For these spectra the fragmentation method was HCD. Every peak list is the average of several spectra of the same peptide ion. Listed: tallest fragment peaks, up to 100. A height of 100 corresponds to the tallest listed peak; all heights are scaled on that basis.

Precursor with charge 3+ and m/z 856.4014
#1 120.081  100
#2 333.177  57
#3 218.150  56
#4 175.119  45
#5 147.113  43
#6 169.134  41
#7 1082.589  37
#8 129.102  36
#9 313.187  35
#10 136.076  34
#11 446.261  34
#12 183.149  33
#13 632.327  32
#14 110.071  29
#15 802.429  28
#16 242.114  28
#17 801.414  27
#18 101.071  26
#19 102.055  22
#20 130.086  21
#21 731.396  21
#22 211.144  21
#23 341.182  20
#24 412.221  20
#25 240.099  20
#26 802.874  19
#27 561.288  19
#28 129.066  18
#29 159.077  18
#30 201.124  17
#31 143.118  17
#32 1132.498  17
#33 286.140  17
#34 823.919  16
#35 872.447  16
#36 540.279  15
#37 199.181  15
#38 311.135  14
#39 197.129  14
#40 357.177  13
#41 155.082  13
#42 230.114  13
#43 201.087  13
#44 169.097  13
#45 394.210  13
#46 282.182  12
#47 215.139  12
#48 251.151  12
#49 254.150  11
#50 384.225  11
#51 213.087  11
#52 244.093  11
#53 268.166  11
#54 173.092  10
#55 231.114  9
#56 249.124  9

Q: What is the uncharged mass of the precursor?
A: 2566.182 Da, where the mass equals 3 times (m/z − 1.00728).

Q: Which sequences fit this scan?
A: {"SGPVAQYGDQEFTGAEQAVADIN[Deamidated]AK": "99%"}

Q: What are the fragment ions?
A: 101.071: imm Q; 102.055: imm E; 120.081: imm F; 129.066: int GA; 129.102: y(1)-H2O; 130.086: y(1)-NH3; 136.076: imm Y; 147.113: y(1); 155.082: int GP; 159.077: int TG; 169.134: int PV-CO; 173.092: int AE-CO; 197.129: int PV; 201.087: int AE; 201.124: y(2)-NH3; 218.150: y(2); 230.114: int TGA; 231.114: int FT-H2O; 242.114: b(3); 244.093: int DQ; 249.124: int FT; 254.150: int GPV; 268.166: int PVA; 286.140: int VAD; 313.187: a(4); 333.177: y(3); 341.182: b(4); 357.177: int AVAD; 384.225: a(5); 394.210: b(5)-H2O; 412.221: b(5); 446.261: y(4); 540.279: b(6); 561.288: y(5); 632.327: y(6); 731.396: y(7); 802.429: y(8); 1132.498: b(11)

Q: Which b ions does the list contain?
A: b3, b4, b5, b6 and b11.